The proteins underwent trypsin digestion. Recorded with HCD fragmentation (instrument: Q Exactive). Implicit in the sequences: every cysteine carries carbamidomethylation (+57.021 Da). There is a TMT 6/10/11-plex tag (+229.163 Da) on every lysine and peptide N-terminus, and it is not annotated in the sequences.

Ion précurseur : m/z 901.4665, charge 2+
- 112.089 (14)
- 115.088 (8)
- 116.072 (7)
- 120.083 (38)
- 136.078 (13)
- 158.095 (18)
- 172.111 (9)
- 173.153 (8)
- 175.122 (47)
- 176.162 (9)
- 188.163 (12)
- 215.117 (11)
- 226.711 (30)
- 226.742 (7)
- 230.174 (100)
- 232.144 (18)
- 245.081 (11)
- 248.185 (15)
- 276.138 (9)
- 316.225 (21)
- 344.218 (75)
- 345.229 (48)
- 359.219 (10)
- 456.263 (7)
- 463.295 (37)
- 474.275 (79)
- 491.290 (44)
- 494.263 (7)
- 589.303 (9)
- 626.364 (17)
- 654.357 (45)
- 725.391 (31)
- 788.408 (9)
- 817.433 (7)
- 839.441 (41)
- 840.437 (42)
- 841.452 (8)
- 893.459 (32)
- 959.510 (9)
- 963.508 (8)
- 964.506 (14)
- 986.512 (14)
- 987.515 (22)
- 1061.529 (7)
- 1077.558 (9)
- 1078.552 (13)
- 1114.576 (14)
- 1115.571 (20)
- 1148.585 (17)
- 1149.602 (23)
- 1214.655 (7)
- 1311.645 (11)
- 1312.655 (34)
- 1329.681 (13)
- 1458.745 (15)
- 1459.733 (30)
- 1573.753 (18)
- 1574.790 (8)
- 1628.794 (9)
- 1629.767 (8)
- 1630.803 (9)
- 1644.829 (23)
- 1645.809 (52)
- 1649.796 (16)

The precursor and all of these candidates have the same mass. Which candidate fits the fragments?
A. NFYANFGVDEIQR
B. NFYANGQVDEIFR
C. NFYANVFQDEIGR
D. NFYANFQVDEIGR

Answer: D, NFYANFQVDEIGR. Series b and y, matched ions: 12 for A, 11 for B, 15 for C and 17 for D.

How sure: 0.99
Assignments: 112.089 immonium R-NH3; 120.083 immonium F; 136.078 immonium Y; 158.095 y1-NH3; 175.122 y1; 215.117 y2-NH3; 230.174 intact tag; 232.144 y2; 245.081 int(DE); 276.138 int(FQ); 316.225 a1; 344.218 b1; 345.229 y3; 456.263 y4-H2O; 463.295 a2; 474.275 y4; 491.290 b2; 589.303 y5; 626.364 a3; 654.357 b3; 725.391 b4; 839.441 b5; 840.437 b5 isotope; 841.452 b5 2nd isotope; 963.508 y8; 986.512 b6; 1077.558 y9; 1114.576 b7; 1148.585 y10; 1149.602 y10 isotope; 1311.645 y11; 1458.745 y12